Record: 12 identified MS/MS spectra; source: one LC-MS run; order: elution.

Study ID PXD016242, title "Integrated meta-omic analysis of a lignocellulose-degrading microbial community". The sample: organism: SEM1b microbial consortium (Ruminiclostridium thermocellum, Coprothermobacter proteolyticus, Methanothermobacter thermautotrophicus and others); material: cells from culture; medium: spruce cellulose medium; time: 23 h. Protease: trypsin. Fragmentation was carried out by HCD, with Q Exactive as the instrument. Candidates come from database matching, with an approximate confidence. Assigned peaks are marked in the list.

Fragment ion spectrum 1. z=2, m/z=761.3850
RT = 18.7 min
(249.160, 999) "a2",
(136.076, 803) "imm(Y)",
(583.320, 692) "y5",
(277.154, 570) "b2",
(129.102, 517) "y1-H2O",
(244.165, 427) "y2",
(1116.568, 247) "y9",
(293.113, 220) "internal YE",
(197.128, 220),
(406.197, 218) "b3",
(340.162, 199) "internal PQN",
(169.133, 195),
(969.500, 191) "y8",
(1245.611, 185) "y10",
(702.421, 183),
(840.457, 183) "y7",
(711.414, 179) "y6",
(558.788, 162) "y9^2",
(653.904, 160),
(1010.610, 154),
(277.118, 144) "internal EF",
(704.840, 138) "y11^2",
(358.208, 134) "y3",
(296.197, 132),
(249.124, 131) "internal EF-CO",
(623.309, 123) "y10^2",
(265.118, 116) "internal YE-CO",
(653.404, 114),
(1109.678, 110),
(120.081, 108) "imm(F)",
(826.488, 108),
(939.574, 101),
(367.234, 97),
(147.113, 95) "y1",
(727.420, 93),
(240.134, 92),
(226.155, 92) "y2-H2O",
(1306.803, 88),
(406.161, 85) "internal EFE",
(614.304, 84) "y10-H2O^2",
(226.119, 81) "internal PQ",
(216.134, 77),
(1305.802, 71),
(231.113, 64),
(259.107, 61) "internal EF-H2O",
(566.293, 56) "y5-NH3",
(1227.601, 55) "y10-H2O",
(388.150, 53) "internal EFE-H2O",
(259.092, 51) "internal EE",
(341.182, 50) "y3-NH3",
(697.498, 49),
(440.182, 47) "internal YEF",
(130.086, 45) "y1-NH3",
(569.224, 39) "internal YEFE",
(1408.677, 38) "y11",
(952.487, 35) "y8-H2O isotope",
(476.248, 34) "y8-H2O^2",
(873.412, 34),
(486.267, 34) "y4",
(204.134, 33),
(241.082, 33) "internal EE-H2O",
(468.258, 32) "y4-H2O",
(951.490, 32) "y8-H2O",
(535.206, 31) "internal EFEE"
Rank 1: IYEFEEKPQNPK - 0.99
Modified residues: none | Calculated monoisotopic mass: 1520.7511 Da | Precursor error: +2.8 ppm | Bond coverage: 11 of 11 | Stretches of unproven order: none

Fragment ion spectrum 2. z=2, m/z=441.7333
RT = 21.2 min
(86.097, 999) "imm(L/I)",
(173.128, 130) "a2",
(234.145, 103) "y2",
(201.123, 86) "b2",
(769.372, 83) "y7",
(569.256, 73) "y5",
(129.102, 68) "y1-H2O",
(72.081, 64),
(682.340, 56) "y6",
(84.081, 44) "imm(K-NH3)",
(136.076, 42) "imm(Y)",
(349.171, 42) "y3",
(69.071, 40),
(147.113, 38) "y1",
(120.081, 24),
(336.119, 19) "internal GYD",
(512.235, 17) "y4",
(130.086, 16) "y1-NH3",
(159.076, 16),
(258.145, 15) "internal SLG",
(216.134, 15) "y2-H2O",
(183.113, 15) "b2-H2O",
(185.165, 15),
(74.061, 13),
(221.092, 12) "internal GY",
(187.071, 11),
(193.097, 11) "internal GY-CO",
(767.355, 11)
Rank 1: ISLGYDSK - 0.99
Modified residues: none | Calculated monoisotopic mass: 881.4494 Da | Precursor error: +2.9 ppm | Bond coverage: 7 of 7 | Stretches of unproven order: none

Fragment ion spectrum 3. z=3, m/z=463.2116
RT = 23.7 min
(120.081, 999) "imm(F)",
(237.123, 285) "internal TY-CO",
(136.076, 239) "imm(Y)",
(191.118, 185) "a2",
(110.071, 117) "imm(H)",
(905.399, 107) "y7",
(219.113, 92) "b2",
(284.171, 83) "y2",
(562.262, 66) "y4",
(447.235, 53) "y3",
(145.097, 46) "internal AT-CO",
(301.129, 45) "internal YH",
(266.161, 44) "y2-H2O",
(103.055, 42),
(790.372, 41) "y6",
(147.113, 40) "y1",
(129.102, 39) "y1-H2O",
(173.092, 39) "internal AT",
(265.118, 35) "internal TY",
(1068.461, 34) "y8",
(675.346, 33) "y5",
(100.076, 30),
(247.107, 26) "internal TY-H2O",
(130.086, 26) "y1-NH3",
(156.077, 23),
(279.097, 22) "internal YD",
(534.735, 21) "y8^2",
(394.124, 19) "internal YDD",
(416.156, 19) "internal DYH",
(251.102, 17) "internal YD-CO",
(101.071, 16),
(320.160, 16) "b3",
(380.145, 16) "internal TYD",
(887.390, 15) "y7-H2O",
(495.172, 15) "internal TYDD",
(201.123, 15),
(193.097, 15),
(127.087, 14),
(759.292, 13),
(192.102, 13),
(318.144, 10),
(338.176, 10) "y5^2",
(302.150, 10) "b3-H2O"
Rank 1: FATYDDLDYHK - 0.99
Modified residues: none | Calculated monoisotopic mass: 1386.6092 Da | Precursor error: +2.7 ppm | Bond coverage: 9 of 10 | Stretches of unproven order: F1-A2

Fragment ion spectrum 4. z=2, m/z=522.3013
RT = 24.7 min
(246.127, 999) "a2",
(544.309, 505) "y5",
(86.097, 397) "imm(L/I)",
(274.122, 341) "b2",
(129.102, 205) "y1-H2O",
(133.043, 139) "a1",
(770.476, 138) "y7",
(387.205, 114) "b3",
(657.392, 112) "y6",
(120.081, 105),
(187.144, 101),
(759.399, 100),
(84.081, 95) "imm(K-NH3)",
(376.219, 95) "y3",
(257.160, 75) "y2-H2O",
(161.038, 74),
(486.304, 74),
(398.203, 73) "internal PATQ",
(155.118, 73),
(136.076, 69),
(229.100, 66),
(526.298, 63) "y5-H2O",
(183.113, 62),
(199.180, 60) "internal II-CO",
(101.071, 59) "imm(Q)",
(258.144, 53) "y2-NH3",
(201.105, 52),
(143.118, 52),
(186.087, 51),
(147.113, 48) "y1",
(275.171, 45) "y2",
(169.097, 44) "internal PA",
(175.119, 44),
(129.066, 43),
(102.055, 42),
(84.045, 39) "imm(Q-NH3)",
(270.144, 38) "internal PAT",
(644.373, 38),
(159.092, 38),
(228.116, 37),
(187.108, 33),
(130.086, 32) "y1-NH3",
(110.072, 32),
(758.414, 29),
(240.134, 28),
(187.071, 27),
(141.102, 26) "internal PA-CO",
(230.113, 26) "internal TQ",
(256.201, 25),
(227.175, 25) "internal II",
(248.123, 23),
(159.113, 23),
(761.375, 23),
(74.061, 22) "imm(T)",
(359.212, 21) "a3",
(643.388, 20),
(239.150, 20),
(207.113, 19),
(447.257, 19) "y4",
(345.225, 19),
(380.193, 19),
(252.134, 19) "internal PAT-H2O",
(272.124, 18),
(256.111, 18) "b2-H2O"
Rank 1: C(cam)IIIPATQK - 0.99
Modified residues: carbamidomethylation on C1 | Calculated monoisotopic mass: 1042.5845 Da | Precursor error: +3.4 ppm | Bond coverage: 7 of 8 | Stretches of unproven order: C1-I2

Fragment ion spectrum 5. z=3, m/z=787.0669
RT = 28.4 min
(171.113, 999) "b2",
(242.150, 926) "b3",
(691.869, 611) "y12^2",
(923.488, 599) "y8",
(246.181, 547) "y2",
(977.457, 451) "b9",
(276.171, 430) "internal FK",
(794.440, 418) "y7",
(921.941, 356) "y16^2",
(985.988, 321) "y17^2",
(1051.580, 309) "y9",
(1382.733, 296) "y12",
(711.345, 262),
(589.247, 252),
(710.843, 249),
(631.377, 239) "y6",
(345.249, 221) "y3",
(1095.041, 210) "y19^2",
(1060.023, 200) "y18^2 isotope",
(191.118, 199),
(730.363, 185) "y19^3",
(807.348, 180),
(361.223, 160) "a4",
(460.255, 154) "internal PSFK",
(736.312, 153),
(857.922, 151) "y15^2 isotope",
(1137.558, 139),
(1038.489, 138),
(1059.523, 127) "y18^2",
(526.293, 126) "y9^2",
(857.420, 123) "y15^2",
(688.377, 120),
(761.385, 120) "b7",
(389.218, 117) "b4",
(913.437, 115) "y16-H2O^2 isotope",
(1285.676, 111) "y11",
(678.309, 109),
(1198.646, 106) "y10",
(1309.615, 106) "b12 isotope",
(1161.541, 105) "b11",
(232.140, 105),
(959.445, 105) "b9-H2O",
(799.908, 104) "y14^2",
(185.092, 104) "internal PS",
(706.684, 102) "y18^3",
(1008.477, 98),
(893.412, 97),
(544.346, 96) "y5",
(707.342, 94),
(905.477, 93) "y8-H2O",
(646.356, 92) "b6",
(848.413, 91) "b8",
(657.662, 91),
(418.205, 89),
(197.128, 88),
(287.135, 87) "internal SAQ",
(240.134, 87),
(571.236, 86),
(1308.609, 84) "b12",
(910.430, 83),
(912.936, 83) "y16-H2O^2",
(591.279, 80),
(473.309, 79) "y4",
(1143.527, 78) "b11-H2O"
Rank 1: AVAFKEDSEPSFKEYSAQVVK - 0.99
Modified residues: none | Calculated monoisotopic mass: 2358.1743 Da | Precursor error: +1.9 ppm | Bond coverage: 18 of 20 | Stretches of unproven order: A1-V2, V20-K21

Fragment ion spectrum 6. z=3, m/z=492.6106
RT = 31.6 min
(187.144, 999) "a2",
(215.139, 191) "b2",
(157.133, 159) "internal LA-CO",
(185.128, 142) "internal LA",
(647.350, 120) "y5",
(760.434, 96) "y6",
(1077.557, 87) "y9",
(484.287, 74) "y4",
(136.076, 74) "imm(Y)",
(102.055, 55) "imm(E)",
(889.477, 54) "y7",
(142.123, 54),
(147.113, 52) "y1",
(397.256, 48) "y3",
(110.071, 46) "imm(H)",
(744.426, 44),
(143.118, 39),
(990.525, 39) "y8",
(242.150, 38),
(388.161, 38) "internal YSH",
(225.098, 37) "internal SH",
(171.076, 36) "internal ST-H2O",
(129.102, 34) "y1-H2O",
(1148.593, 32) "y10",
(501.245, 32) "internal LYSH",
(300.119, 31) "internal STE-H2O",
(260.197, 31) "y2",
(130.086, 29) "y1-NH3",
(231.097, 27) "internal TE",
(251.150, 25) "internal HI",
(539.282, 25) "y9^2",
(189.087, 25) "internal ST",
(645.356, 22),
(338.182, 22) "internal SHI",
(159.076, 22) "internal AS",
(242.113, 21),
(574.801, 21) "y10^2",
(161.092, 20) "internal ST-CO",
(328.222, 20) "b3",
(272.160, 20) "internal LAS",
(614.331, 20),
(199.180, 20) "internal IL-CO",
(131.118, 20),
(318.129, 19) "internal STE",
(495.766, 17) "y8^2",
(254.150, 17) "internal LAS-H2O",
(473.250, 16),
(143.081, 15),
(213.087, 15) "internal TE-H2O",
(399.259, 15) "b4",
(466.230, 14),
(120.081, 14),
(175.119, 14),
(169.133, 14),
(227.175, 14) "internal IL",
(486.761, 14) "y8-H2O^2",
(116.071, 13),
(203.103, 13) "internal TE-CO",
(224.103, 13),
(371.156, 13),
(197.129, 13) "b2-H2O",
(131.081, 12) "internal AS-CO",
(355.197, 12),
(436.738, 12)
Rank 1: TILASTELYSHIK - 0.99
Modified residues: none | Calculated monoisotopic mass: 1474.8031 Da | Precursor error: +4.6 ppm | Bond coverage: 11 of 12 | Stretches of unproven order: T1-I2

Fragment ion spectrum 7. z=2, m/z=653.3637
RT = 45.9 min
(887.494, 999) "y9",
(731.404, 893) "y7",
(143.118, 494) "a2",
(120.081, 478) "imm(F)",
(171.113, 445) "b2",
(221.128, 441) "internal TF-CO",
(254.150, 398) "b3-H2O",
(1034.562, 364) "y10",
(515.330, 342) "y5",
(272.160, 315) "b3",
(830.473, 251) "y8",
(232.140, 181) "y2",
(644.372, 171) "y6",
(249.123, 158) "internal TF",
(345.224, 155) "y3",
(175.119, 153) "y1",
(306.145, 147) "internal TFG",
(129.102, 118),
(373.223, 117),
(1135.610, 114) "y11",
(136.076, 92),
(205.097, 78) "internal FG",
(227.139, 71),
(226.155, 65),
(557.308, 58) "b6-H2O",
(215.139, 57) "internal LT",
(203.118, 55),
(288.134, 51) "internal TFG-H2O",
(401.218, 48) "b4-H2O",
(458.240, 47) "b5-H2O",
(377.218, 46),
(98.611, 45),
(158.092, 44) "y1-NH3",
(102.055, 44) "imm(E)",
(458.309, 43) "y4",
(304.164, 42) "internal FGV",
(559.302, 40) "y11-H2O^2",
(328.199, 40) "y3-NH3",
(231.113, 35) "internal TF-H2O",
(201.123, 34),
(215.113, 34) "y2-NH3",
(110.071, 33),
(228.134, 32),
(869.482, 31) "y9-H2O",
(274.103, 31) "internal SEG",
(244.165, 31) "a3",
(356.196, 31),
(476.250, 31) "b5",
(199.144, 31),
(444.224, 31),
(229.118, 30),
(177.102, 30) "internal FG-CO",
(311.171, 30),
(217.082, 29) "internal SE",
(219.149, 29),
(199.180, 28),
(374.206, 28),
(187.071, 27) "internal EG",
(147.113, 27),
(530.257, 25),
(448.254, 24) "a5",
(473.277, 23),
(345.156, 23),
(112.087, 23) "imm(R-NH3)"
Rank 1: GLTFGVSEGILGR - 0.99
Modified residues: none | Calculated monoisotopic mass: 1304.7089 Da | Precursor error: +3.1 ppm | Bond coverage: 11 of 12 | Stretches of unproven order: G1-L2

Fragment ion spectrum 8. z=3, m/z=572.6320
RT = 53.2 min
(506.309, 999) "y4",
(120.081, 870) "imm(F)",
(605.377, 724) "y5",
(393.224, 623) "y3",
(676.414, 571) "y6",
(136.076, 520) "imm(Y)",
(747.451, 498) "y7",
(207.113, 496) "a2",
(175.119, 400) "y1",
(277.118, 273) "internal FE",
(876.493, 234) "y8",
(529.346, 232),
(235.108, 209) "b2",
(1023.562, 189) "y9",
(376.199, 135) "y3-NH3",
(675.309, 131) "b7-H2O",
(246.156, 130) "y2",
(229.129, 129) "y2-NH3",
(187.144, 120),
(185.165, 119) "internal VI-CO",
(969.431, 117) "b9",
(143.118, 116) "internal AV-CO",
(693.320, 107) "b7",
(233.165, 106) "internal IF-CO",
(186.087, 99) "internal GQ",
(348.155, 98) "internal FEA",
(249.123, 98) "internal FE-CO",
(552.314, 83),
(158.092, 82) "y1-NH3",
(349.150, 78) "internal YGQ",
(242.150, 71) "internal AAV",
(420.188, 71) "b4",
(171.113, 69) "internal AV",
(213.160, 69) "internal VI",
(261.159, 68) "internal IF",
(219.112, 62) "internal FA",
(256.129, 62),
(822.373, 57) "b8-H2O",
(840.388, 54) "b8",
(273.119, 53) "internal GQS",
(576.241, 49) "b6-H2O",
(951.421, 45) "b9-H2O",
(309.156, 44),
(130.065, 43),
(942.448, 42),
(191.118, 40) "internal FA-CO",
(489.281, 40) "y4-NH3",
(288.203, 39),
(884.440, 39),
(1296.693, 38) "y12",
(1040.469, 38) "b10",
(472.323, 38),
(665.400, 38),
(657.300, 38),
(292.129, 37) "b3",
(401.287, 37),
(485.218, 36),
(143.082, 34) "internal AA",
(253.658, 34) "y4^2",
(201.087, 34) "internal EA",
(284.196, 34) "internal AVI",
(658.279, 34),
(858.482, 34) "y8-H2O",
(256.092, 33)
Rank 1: AYGQSSVFEAAVIFAR - 0.99
Modified residues: none | Calculated monoisotopic mass: 1714.8679 Da | Precursor error: +3.7 ppm | Bond coverage: 12 of 15 | Stretches of unproven order: A1-Y2, S5-V7

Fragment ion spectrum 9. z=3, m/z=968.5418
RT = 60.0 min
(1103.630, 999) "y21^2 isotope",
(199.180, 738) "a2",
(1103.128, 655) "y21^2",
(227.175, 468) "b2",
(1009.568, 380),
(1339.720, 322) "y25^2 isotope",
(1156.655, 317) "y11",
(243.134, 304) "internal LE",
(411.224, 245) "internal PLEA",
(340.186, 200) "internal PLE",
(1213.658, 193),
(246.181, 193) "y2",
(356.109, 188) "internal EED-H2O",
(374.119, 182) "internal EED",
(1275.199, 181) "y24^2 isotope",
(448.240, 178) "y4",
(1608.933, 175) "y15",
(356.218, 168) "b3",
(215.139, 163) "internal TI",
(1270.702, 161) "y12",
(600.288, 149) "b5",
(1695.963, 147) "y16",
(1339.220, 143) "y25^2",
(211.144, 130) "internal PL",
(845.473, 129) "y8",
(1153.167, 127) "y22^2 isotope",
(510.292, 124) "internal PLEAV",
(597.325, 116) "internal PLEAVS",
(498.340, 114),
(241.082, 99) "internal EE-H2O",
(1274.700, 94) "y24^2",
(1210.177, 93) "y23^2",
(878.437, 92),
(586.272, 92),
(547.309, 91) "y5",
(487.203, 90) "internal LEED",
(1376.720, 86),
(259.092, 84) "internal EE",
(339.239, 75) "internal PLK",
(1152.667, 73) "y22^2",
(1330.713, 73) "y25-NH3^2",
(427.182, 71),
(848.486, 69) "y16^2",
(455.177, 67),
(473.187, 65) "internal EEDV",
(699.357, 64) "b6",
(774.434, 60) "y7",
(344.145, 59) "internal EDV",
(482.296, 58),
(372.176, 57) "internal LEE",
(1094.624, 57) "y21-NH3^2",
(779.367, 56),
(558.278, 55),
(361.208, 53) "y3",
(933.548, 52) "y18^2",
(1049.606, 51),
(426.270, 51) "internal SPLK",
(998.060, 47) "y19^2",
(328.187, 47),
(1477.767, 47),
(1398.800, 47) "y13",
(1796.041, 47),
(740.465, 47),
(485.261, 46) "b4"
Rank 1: LLEEDVPLEAVSPLKNPTIANLVSDVK - 0.99
Modified residues: none | Calculated monoisotopic mass: 2902.5903 Da | Precursor error: +4.6 ppm | Bond coverage: 18 of 26 | Stretches of unproven order: P7-L8, A10-V11, P13-L14, P17-I19, N21-L22, V26-K27

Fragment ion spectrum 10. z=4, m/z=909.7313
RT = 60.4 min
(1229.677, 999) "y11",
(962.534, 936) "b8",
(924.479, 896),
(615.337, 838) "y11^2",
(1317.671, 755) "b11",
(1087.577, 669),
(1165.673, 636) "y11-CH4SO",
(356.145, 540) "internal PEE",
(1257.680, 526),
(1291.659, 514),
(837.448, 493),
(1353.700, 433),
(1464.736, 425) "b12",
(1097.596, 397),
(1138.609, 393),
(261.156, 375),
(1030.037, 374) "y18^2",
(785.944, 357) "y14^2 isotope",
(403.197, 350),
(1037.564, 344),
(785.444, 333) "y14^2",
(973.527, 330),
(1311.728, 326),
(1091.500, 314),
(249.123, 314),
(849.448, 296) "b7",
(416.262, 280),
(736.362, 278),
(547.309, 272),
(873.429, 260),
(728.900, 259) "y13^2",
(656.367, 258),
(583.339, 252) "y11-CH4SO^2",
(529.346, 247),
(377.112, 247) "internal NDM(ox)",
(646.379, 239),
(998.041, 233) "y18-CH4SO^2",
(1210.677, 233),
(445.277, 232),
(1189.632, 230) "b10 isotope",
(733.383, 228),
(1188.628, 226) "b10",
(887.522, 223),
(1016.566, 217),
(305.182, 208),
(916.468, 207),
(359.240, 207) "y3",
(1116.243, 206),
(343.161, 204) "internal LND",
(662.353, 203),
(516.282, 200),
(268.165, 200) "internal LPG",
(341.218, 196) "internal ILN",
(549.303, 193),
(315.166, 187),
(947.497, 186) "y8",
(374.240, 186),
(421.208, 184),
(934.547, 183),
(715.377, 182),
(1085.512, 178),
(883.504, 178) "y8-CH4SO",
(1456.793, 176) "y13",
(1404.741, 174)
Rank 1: LLSSYRELPEEFLNDM(ox)ILNLPGKDIM(ox)NVLAR - 0.90
Modified residues: oxidation on M16 and oxidation on M26 | Calculated monoisotopic mass: 3634.8739 Da | Precursor error: +6.1 ppm | Bond coverage: 11 of 30 | Stretches of unproven order: L1-E7, P9-E10, N14-I17, N19-L20, P21-K23, D24-V28, L29-R31

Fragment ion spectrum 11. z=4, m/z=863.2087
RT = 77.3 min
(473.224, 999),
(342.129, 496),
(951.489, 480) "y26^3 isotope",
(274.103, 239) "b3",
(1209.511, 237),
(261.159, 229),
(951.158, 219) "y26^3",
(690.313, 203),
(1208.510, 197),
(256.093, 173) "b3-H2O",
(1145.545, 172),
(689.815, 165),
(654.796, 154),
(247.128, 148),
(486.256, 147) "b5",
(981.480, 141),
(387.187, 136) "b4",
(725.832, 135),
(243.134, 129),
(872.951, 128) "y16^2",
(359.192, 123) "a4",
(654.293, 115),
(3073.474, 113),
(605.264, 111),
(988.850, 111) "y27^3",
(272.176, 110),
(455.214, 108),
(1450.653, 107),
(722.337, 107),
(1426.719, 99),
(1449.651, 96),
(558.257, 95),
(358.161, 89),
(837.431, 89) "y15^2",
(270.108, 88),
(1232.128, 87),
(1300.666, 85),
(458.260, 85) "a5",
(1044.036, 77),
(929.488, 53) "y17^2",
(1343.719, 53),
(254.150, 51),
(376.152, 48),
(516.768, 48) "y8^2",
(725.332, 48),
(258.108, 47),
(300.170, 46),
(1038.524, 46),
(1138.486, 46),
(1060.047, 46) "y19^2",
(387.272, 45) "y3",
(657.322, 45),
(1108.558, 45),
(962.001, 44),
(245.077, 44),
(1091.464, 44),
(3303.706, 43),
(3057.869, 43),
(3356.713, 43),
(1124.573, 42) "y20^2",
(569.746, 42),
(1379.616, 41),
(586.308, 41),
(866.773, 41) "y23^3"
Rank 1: ASDIVIPGVHNVENFLAATAAVIDC(cam)VDRDVIR - 0.90
Modified residues: carbamidomethylation on C25 | Calculated monoisotopic mass: 3448.7773 Da | Precursor error: +8.2 ppm | Bond coverage: 12 of 31 | Stretches of unproven order: A1-D3, P7-V9, H10-V12, N14-F15, A18-D24, C25-D29, V30-R32
Likely also present: ELGFEVEM(ox)GEAVAAVADTYLPEDL (3+, m/z 862.08): b2 243.134, y2 247.128, y4 473.224, y5 586.308, b11 1208.510, b14 1449.651

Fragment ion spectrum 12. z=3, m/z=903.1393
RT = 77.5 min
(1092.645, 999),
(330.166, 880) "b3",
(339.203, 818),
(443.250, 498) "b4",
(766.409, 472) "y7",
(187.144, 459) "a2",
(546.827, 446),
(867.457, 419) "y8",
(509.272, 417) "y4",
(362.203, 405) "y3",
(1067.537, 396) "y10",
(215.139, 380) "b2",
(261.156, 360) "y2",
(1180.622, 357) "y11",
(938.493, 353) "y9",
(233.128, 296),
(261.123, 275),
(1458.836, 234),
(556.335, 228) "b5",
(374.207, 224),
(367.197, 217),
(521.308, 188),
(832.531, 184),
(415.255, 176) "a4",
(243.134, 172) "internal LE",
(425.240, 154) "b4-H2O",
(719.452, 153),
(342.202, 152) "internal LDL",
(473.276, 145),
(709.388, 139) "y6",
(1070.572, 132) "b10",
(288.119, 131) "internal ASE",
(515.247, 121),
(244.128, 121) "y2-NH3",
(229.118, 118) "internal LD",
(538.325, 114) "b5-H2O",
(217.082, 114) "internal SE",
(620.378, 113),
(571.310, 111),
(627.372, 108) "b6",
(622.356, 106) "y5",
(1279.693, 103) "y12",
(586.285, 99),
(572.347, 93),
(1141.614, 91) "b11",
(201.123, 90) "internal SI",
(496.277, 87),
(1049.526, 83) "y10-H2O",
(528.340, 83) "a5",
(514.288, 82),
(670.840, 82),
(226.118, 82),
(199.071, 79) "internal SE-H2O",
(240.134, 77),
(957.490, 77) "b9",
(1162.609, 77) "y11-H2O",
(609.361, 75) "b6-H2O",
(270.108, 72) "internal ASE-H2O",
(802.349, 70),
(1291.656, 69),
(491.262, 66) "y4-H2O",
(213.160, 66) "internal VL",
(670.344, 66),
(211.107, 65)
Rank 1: TLDLIASENLASEAVLEATGSIFTNK - 0.99
Modified residues: none | Calculated monoisotopic mass: 2706.3964 Da | Precursor error: -0.1 ppm | Bond coverage: 19 of 25 | Stretches of unproven order: T1-L2, S7-N9, S12-A14, N25-K26